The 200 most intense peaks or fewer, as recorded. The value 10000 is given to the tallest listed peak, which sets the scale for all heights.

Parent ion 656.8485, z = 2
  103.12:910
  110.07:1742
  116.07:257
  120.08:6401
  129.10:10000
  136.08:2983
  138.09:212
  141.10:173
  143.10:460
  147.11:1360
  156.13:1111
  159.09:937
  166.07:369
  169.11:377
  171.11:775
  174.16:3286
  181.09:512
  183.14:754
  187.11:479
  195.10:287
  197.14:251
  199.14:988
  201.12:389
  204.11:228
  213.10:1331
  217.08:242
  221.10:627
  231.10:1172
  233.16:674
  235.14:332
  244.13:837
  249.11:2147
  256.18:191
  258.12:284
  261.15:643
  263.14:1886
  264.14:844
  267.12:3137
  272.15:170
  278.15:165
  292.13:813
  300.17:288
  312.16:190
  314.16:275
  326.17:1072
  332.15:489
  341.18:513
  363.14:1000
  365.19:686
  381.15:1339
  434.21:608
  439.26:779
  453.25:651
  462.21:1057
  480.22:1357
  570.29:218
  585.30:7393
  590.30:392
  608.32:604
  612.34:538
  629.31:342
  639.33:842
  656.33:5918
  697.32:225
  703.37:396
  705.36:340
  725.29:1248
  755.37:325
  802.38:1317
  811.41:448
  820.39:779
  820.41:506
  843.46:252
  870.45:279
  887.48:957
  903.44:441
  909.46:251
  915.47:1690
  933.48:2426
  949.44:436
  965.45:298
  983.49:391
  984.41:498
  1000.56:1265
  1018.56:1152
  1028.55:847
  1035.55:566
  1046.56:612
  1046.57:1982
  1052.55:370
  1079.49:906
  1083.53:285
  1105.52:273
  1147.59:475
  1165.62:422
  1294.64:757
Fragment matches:
y9: 1046.57
b3 +EHN: 381.15
b4 +V: 480.22
b5 +K: 608.32
b6 +P: 705.36
b7 +D: 820.39
b8 +I: 933.48
b9 +L: 1046.56
y10-H2O: 1165.62
b3-H2O: 363.14
b4-H2O: 462.21
b5-H2O: 590.30
b7-H2O: 802.38
b8-H2O: 915.47
b9-H2O: 1028.55
a9: 1018.56
int. PDI: 326.17
int. KPD: 341.18
int. PDIL: 439.26
Imm-H: 110.07
Imm-F: 120.08
Top candidate: EHNVKPDILFT [0.99]
Chemical formula: C60H93N15O18 | Calculated monoisotopic mass: 1311.6823 Da | Mass error: +0.1 ppm | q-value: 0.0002 | Observed mass: 1311.682 Da | Specificity: one end was not made by the enzyme

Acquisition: The digesting enzyme was trypsin.